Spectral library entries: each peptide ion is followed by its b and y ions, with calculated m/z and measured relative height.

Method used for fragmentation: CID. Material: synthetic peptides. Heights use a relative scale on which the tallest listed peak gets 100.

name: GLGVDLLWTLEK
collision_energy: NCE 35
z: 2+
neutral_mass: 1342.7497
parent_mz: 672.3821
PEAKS
- [228.134] 6 "b3+"
- [276.155] 9 "y2+"
- [327.203] 11 "b4+"
- [389.239] 13 "y3+"
- [395.229] 2 "y6++"
- [442.230] 20 "b5+"
- [451.771] 1 "y7++"
- [490.287] 45 "y4+"
- [509.284] 5 "y8++"
- [555.314] 23 "b6+"
- [558.819] 15 "y9++"
- [587.329] 36 "y10++"
- [668.398] 1 "b7+"
- [676.366] 15 "y5+"
- [789.451] 77 "y6+"
- [854.477] 24 "b8+"
- [902.535] 71 "y7+"
- [955.525] 8 "b9+"
- [1017.562] 100 "y8+"
- [1068.609] 11 "b10+"
- [1116.630] 6 "y9+"
- [1173.651] 23 "y10+"
- [1197.651] 10 "b11+"
//

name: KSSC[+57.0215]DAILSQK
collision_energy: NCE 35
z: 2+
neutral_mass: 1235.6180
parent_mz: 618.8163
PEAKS
- [216.134] 8 "b2+"
- [275.171] 8 "y2+"
- [289.616] 1 "b5++"
- [303.166] 5 "b3+"
- [325.134] 1 "b6++"
- [330.208] 1 "y6++"
- [362.203] 45 "y3+"
- [381.676] 2 "b7++"
- [438.218] 4 "b8++"
- [463.197] 4 "b4+"
- [467.737] 4 "y8++"
- [475.287] 38 "y4+"
- [481.734] 7 "b9++"
- [511.253] 2 "y9++"
- [545.763] 5 "b10++"
- [554.769] 12 "y10++"
- [578.224] 43 "b5+"
- [588.372] 20 "y5+"
- [649.261] 12 "b6+"
- [659.409] 43 "y6+"
- [762.345] 57 "b7+"
- [774.436] 15 "y7+"
- [875.429] 68 "b8+"
- [934.466] 16 "y8+"
- [962.461] 29 "b9+"
- [1021.498] 38 "y9+"
- [1090.520] 45 "b10+"
- [1108.530] 100 "y10+"
//

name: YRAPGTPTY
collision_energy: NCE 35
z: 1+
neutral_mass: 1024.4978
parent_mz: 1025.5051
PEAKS
- [320.172] 13 "b2+"
- [380.182] 16 "y3+"
- [391.209] 15 "b3+"
- [481.229] 3 "y4+"
- [488.262] 1 "b4+"
- [538.251] 1 "y5+"
- [545.283] 4 "b5+"
- [635.304] 25 "y6+"
- [646.331] 7 "b6+"
- [706.341] 20 "y7+"
- [743.383] 1 "b7+"
- [844.431] 14 "b8+"
- [862.442] 100 "y8+"
//

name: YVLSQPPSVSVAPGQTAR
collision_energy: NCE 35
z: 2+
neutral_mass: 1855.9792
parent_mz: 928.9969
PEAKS
- [263.139] 1 "b2+"
- [347.204] 1 "y3+"
- [376.223] 4 "b3+"
- [443.741] 1 "y9++"
- [463.255] 2 "b4+"
- [475.262] 1 "y4+"
- [493.275] 1 "y10++"
- [532.284] 1 "y5+"
- [536.791] 1 "y11++"
- [585.317] 1 "y12++"
- [591.314] 18 "b5+"
- [629.337] 31 "y6+"
- [633.844] 41 "y13++"
- [688.366] 3 "b6+"
- [697.873] 2 "y14++"
- [700.374] 16 "y7+"
- [741.389] 5 "y15++"
- [785.419] 1 "b7+"
- [797.931] 9 "y16++"
- [799.442] 4 "y8+"
- [847.465] 1 "y17++"
- [872.451] 1 "b8+"
- [886.474] 17 "y9+"
- [971.520] 7 "b9+"
- [985.543] 2 "y10+"
- [1058.552] 1 "b10+"
- [1072.575] 1 "y11+"
- [1157.620] 5 "b11+"
- [1169.627] 6 "y12+"
- [1228.657] 12 "b12+"
- [1266.680] 100 "y13+"
- [1325.710] 1 "b13+"
- [1382.731] 1 "b14+"
- [1394.739] 2 "y14+"
- [1481.771] 2 "y15+"
- [1510.790] 1 "b15+"
- [1594.855] 1 "y16+"
- [1611.838] 1 "b16+"
- [1682.875] 1 "b17+"
//

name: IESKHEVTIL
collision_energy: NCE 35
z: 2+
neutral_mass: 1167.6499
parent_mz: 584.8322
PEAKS
- [243.134] 9 "b2+"
- [245.186] 6 "y2+"
- [298.164] 1 "b5++"
- [330.166] 1 "b3+"
- [346.234] 2 "y3+"
- [356.205] 1 "y6++"
- [362.685] 1 "b6++"
- [412.219] 7 "b7++"
- [420.253] 1 "y7++"
- [445.302] 2 "y4+"
- [458.261] 1 "b4+"
- [462.743] 21 "b8++"
- [463.769] 15 "y8++"
- [519.285] 100 "b9++"
- [528.290] 11 "y9++"
- [574.345] 1 "y5+"
- [595.320] 1 "b5+"
- [711.404] 3 "y6+"
- [724.362] 5 "b6+"
- [823.431] 25 "b7+"
- [839.499] 1 "y7+"
- [924.479] 15 "b8+"
- [926.531] 11 "y8+"
- [1037.563] 2 "b9+"
- [1055.573] 1 "y9+"
//

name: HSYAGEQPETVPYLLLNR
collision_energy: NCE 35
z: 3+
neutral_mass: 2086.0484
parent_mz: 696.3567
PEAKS
- [225.098] 1 "b2+"
- [230.103] 1 "b4++"
- [258.169] 1 "y4++"
- [289.162] 4 "y2+"
- [314.711] 1 "y5++"
- [323.135] 1 "b6++"
- [387.164] 1 "b7++"
- [388.162] 1 "b3+"
- [396.242] 1 "y6++"
- [402.246] 8 "y3+"
- [444.769] 21 "y7++"
- [459.199] 1 "b4+"
- [494.303] 3 "y8++"
- [500.212] 2 "b9++"
- [515.330] 7 "y4+"
- [516.220] 2 "b5+"
- [544.827] 1 "y9++"
- [550.736] 13 "b10++"
- [600.270] 21 "b11++"
- [609.348] 1 "y10++"
- [628.414] 5 "y5+"
- [645.263] 4 "b6+"
- [648.796] 9 "b12++"
- [657.874] 15 "y11++"
- [721.904] 2 "y12++"
- [730.328] 2 "b13++"
- [773.321] 21 "b7+"
- [786.425] 1 "y13++"
- [786.870] 8 "b14++"
- [791.477] 3 "y6+"
- [814.936] 1 "y14++"
- [843.412] 17 "b15++"
- [850.454] 1 "y15++"
- [870.374] 1 "b8+"
- [888.530] 100 "y7+"
- [899.954] 13 "b16++"
- [956.976] 2 "b17++"
- [975.502] 1 "y17++"
- [987.599] 4 "y8+"
- [999.417] 2 "b9+"
- [1088.646] 3 "y9+"
- [1100.464] 3 "b10+"
- [1199.533] 11 "b11+"
- [1217.689] 1 "y10+"
- [1296.585] 1 "b12+"
- [1314.742] 1 "y11+"
- [1442.800] 1 "y12+"
- [1459.649] 1 "b13+"
//

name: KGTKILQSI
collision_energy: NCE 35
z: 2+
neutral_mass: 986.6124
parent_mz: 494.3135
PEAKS
- [186.124] 5 "b2+"
- [208.137] 2 "b4++"
- [219.134] 49 "y2+"
- [287.171] 4 "b3+"
- [321.221] 3 "b6++"
- [347.193] 17 "y3+"
- [351.231] 5 "y6++"
- [385.250] 15 "b7++"
- [415.266] 30 "b4+"
- [428.766] 36 "b8++"
- [430.266] 1 "y8++"
- [460.277] 11 "y4+"
- [528.350] 24 "b5+"
- [573.361] 5 "y5+"
- [641.434] 45 "b6+"
- [701.456] 7 "y6+"
- [769.493] 74 "b7+"
- [802.503] 12 "y7+"
- [856.525] 9 "b8+"
- [859.525] 100 "y8+"
//

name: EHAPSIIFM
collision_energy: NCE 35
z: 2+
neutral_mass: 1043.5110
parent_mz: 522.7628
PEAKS
- [150.058] 3 "y1+"
- [267.109] 1 "b2+"
- [297.127] 80 "y2+"
- [318.161] 1 "b6++"
- [338.146] 2 "b3+"
- [374.703] 6 "b7++"
- [410.211] 9 "y3+"
- [435.199] 1 "b4+"
- [448.237] 84 "b8++"
- [458.241] 1 "y8++"
- [610.327] 1 "y5+"
- [635.315] 13 "b6+"
- [707.380] 1 "y6+"
- [748.399] 100 "b7+"
- [778.417] 1 "y7+"
- [895.467] 36 "b8+"
- [915.476] 1 "y8+"
//

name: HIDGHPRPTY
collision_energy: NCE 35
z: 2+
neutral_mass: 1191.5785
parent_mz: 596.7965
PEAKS
- [182.081] 1 "y1+"
- [251.150] 33 "b2+"
- [283.129] 2 "y2+"
- [329.159] 1 "b6++"
- [366.177] 10 "b3+"
- [380.182] 9 "y3+"
- [385.701] 1 "y6++"
- [407.209] 4 "b7++"
- [414.212] 4 "y7++"
- [423.199] 6 "b4+"
- [455.736] 1 "b8++"
- [471.725] 2 "y8++"
- [506.260] 4 "b9++"
- [528.267] 28 "y9++"
- [536.283] 4 "y4+"
- [560.258] 35 "b5+"
- [633.336] 71 "y5+"
- [657.310] 2 "b6+"
- [770.394] 7 "y6+"
- [813.411] 14 "b7+"
- [827.416] 37 "y7+"
- [910.464] 1 "b8+"
- [942.443] 100 "y8+"
- [1055.527] 14 "y9+"
//